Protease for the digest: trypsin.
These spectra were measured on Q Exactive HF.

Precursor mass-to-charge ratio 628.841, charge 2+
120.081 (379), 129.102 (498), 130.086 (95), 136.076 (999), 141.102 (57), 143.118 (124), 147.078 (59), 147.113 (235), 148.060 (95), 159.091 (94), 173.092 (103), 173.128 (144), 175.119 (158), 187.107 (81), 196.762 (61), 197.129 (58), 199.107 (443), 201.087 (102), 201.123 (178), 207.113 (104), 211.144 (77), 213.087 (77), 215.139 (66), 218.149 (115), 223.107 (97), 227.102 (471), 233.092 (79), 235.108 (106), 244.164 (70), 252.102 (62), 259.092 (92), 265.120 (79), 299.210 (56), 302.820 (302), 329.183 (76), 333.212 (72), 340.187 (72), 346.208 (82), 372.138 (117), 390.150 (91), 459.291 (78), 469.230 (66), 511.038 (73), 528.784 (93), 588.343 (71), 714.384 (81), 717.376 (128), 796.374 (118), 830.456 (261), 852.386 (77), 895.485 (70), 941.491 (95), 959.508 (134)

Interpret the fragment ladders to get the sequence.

Precursor m/z 628.841, charge 2+, neutral mass 1255.667 Da.

y ions read from the C-terminal end; the starting point is water plus a proton (19.018):
y1 147.113: +128.095 = K
y2 218.149: +71.036 = A
y3 346.208: +128.059 = Q
y4 459.291: +113.083 = L/I
y6 717.376: +258.085 = a gap consistent with E + E
y7 830.456: +113.080 = L/I
y8 959.508: +129.052 = E
The gap from the last y ion to the whole peptide (MH+) is 297.17, which corresponds to residues left unassigned

Sequence with mass gaps: (297.17 Da)EL(258.085 Da)LQAK. L stands for leucine or isoleucine, which have the same mass.

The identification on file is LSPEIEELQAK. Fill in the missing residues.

297.17 Da is LSP, whose residues add up to 297.169.
258.085 Da is EE, whose residues add up to 258.085.
Peptide mass: 1255.666 Da (calculated).

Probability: 0.99
Peak annotations: 129.10 (y1-H2O), 130.09 (y1-NH3), 147.11 (y1), 173.13 (a2), 201.12 (b2), 218.15 (y2), 329.18 (y3-NH3), 340.19 (PEI internal), 346.21 (y3), 459.29 (y4), 469.23 (PEIE internal), 528.78 (y9(2+)), 717.38 (y6), 830.46 (y7), 941.49 (y8-H2O), 959.51 (y8)